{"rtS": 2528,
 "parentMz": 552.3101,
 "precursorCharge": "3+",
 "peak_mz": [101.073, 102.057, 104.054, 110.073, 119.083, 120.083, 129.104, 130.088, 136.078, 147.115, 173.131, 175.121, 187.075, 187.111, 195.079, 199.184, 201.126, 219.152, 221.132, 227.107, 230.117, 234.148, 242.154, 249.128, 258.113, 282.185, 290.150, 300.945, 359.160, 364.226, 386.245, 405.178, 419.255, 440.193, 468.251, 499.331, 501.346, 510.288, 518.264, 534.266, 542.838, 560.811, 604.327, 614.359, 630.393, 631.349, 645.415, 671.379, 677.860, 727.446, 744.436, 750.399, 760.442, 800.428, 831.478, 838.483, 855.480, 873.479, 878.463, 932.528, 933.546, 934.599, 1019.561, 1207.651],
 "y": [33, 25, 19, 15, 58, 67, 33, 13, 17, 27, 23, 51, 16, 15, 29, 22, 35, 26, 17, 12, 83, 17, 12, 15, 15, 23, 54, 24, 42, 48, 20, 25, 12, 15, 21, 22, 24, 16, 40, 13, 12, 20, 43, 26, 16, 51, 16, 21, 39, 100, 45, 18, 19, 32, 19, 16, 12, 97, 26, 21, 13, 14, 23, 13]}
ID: KASVIDGEQPELQLK
Reliability: 0.99
Calculated monoisotopic mass: 1653.8938 Da
Mass error: +8.9 ppm
Intensity explained: 27%
Protein: ATP-dependent Clp protease ATP-binding subunit ClpX (clpX, A0A9Q3SZG9)
Residues: 401-415
Measured neutral mass: 1653.908 Da
Annotated peaks: 727.45 is y6, 364.23 is y6(2+), 129.10 is y1-H2O, 101.07 is imm. Q, 800.43 is b8, 147.12 is y1, 614.36 is b6, 102.06 is imm. E, 501.35 is y4, 499.33 is b5, 468.25 is internal QPEL, 671.38 is b7, 386.25 is b4, 838.48 is y7-NH3, 630.39 is y5, 130.09 is y1-NH3, 419.26 is y7-H2O(2+)
Probable second peptide in the scan: LSVFSTSTADQTIKR, charge 3, m/z 551.97; its peaks: 175.12 is y1, 201.13 is b2, 645.42 is y5, 760.44 is y6, 831.48 is y7, 932.53 is y8, 1019.56 is y9, 1207.65 is y11

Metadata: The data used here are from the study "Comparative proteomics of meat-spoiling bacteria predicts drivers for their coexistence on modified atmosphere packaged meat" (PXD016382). Sample conditions: material: bacterial cells; medium: meat simulation medium; time: exponential growth phase. Digestion was done with trypsin. How were the spectra acquired? On Q Exactive HF-X, using HCD.